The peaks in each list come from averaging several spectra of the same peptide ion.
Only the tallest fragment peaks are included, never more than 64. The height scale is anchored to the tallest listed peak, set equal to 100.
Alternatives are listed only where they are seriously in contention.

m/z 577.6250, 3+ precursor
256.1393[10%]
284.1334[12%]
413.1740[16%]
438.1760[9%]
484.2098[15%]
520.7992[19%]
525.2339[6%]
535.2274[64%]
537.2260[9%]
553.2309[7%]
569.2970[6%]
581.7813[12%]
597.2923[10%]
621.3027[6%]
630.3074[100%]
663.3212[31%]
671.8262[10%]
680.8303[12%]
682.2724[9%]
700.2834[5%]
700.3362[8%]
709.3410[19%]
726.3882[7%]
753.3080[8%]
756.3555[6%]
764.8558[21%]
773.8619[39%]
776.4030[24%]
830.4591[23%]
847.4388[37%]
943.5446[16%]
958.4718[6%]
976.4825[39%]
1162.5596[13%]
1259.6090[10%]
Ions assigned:
y3 +C[Carbamidomethyl]MK: 438.1760
y4 +P: 535.2274
y5 +K: 663.3212
y6 +L: 776.4030
y7 +A: 847.4388
y8 +E: 976.4825
y9 +W: 1162.5596
y9++: 581.7813
y10 +P: 1259.6090
y10++: 630.3074
y11++ +T: 680.8303
y12++ +G: 709.3410
y13++ +E: 773.8619
y8-H2O: 958.4718
y10-H2O++: 621.3027
y11-H2O++: 671.8262
y12-H2O++: 700.3362
y13-H2O++: 764.8558
internal PW-CO: 256.1393
internal PW: 284.1334
internal PWE: 413.1740
internal PWEA: 484.2098
internal PWEAL: 597.2923
Peptide call: AIEGTPWEALKPC[Carbamidomethyl]MK
Posterior probability: 0.99
Molecular formula: C77H123N19O22S2
Theoretical neutral mass: 1729.8531 Da
Cleavages seen: 11 of 14
Stretches of unproven order: A1-I2, C13-K15

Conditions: Sample species: Zea mays. The method of fragmentation was CID.